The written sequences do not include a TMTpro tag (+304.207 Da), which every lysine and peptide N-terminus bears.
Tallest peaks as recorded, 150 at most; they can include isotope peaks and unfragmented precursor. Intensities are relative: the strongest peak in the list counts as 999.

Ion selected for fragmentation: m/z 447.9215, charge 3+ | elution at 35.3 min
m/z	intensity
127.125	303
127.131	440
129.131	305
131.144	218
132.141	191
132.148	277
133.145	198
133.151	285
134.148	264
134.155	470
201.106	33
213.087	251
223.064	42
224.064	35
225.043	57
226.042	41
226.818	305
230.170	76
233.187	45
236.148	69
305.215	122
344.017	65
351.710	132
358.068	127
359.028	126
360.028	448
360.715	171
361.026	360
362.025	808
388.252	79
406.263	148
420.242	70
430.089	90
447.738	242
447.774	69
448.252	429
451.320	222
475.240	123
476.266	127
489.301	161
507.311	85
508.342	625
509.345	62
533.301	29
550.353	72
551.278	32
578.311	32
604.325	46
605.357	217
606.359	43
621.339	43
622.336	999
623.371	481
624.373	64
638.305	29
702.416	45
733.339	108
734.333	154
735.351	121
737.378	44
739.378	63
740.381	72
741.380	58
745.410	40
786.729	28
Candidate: TTDPDGK
Probability: 0.99
Alternatives: none in contention
Elemental formula: C45[13C]14H98N10[15N]4O20
Calculated monoisotopic mass: 1340.7433 Da
Mass error: -0.5 ppm
Explained intensity: 59%
Bonds covered: 6 of 6
From protein: Uncharacterized protein (Bd2754, Q6MJM0)
Precursor neutral mass: 1340.743 Da
Interpreted peaks:
| m/z | ion |
|---|---|
| 622.336 | b3 |
| 508.342 | y2 |
| 623.371 | y3 |
| 134.155 | reporter |
| 127.131 | reporter |
| 129.131 | reporter |
| 127.125 | reporter |
| 133.151 | reporter |
| 132.148 | reporter |
| 134.148 | reporter |
| 213.087 | internal-DP |
| 451.320 | y1 |
| 131.144 | reporter |
| 605.357 | y3-H2O |
| 133.145 | reporter |
| 132.141 | reporter |
| 360.715 | y4²⁺ |
| 489.301 | b2-H2O |
| 406.263 | b1 |
| 351.710 | y4-H2O²⁺ |
| 305.215 | cleaved tag |
| 507.311 | b2 |
| 624.373 | y3 isotope |
| 509.345 | y2 isotope |
| 604.325 | b3-H2O |
| 702.416 | y4-H2O |
| 606.359 | y3-H2O isotope |

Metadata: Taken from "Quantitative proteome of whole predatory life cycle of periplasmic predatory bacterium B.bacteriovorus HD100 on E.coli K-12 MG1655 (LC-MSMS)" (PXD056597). Origin (species): Bdellovibrio bacteriovorus HD100. Conditions of this sample: strain: HD100 and K-12 MG1655; material: cell pellet; genotype: wild type; medium: Ca/HEPES buffer. Digestion: trypsin. Source instrument: Orbitrap Fusion Lumos.